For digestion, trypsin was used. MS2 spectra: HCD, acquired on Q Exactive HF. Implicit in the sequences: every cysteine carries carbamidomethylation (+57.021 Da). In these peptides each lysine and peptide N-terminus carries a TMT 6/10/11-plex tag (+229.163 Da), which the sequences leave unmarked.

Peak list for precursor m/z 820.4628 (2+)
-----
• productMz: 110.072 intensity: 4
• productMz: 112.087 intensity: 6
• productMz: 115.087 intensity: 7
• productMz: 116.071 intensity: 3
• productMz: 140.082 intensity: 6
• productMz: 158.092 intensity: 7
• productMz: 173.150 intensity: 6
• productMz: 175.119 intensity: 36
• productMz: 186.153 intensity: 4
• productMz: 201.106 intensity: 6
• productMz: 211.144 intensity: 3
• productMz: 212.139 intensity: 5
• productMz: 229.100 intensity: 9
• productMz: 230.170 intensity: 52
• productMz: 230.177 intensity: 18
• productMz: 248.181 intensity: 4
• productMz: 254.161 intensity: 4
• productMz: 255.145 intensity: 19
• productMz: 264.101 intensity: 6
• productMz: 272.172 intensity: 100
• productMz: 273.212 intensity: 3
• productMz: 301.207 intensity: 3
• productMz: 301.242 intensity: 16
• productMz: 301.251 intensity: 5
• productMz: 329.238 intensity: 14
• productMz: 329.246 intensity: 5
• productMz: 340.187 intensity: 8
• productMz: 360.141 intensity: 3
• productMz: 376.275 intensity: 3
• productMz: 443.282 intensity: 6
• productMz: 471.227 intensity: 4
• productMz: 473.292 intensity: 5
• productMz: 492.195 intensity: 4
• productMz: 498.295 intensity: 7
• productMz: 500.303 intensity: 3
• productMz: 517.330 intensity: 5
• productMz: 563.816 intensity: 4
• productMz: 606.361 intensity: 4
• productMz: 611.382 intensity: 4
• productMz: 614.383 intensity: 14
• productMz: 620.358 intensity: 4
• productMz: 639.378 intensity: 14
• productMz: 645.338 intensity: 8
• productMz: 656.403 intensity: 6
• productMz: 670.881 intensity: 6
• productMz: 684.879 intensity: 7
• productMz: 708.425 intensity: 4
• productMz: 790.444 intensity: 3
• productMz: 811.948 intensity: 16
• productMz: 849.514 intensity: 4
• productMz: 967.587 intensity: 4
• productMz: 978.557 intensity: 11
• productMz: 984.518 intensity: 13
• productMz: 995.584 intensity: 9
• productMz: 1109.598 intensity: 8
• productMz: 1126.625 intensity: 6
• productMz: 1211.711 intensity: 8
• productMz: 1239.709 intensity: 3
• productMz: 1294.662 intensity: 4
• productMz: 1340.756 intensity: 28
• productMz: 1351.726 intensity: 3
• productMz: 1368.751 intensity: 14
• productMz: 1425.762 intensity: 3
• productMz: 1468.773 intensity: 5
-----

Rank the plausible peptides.
VNGRPLEMIEPR - 0.99

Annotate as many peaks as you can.
112.087 is immonium R-NH3; 158.092 is y1-NH3; 175.119 is y1; 211.144 is PL internal; 230.170 is cleaved tag; 254.161 is y2-H2O; 255.145 is y2-NH3; 272.172 is y2; 301.242 is a1; 329.238 is b1; 340.187 is PLE internal; 443.282 is b2; 471.227 is PLEM internal; 498.295 is b7++; 500.303 is b3; 563.816 is b8++; 620.358 is b9++; 639.378 is b4-NH3; 645.338 is y5; 656.403 is b4; 684.879 is b10++; 811.948 is precursor-NH3++; 849.514 is b6-NH3; 967.587 is a7; 978.557 is b7-NH3; 984.518 is y8; 995.584 is b7; 1109.598 is b8-NH3; 1126.625 is b8; 1211.711 is a9; 1239.709 is b9; 1294.662 is y11-NH3; 1340.756 is a10; 1351.726 is b10-NH3; 1368.751 is b10

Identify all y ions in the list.
y1, y2, y5 and y8.

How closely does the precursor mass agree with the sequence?
The error is +1.9 ppm relative to the theoretical m/z of 820.4612.

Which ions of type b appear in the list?
b1, b2, b3, b4, b7, b8, b9 and b10.